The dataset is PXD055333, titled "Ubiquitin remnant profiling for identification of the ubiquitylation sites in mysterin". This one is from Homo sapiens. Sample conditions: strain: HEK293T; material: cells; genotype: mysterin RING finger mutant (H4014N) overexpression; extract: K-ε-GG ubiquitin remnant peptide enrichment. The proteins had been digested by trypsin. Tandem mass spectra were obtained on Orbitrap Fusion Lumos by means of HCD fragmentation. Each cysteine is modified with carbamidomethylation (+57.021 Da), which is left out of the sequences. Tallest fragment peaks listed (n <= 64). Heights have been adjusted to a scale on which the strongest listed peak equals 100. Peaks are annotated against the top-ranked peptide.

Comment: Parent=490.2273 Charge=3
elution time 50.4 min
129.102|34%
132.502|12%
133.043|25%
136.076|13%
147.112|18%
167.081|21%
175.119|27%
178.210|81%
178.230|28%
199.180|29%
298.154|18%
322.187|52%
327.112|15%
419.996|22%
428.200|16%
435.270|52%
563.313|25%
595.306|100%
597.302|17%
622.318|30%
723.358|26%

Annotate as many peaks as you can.
175.119 y1 +R; 322.187 y2 +F; 435.270 y3 +L; 595.306 y4 +C; 298.154 y4^2; 723.358 y6 +GA; 133.043 immonium C(cam)

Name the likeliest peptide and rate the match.
1. QMK[GG]EDGACLFR, 99%

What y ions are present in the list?
y1, y2, y3, y4 and y6.